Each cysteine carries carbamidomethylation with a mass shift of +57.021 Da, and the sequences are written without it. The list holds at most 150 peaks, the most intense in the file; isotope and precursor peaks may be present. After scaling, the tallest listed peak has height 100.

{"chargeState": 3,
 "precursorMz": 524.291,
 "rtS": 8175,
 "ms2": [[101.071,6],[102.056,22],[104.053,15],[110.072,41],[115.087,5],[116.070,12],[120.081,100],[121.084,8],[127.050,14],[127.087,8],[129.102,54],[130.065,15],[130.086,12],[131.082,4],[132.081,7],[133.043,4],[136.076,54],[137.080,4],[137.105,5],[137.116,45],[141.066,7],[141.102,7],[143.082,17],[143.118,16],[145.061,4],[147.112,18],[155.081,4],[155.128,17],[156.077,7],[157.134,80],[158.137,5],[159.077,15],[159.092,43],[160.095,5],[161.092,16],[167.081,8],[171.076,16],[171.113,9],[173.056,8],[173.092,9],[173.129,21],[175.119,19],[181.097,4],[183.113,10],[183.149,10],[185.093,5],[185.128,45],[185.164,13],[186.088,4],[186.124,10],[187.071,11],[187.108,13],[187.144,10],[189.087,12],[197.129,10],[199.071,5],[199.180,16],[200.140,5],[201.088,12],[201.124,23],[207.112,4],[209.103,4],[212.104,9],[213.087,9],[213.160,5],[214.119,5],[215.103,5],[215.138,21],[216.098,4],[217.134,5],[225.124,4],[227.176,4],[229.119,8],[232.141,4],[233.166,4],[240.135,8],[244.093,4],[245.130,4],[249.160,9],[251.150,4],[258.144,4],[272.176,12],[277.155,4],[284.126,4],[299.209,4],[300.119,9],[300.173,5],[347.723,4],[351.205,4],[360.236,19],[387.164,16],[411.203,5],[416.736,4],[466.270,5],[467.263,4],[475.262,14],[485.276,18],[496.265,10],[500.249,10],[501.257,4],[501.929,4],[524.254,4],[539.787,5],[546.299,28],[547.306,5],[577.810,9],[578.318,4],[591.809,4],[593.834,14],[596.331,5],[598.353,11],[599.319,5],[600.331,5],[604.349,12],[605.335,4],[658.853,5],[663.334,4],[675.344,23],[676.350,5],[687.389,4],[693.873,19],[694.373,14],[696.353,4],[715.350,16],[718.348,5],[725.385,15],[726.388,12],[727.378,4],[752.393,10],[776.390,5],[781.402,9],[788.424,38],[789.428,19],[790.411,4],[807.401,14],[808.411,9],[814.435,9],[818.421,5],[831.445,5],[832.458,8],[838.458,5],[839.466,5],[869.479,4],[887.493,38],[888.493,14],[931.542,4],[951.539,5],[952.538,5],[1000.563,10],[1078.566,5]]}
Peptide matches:
* ALAEWLVLEAN(deam)GRK 0.99
Modifications: deamidation on N11
Theoretical neutral mass: 1569.8515 Da
Intensity explained: 32%
Species: Homo sapiens
Measured neutral mass: 1569.851 Da
Ion assignments: Imm-E at 102.056, y1-H2O at 129.102, y1-NH3 at 130.086, y1 at 147.112, a2 at 157.134, a2 isotope at 158.137, Imm-W at 159.092, Imm-W isotope at 160.095, b2 at 185.128, int. AN(deam)G at 244.093, y3 at 360.236, int. AEW at 387.164, y4 at 475.262, int. LAEW at 500.249, int. LAEW isotope at 501.257, y5 at 546.299, y5 isotope at 547.306, y10++ at 593.834, y6 at 675.344, y6 isotope at 676.350, y12++ at 693.873, y12++ isotope at 694.373, y7 at 788.424, y7 isotope at 789.428, y8-H2O at 869.479, y8 at 887.493, y8 isotope at 888.493

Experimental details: Taxon: Homo sapiens. The sample: material: prostate tissue, FFPE radical prostatectomy; extract: whole cell protein extract, FASP digest; method: super-SILAC spike-in, SAX fractionation, Q Exactive. Digestion protease: trypsin. The spectra were recorded with HCD fragmentation.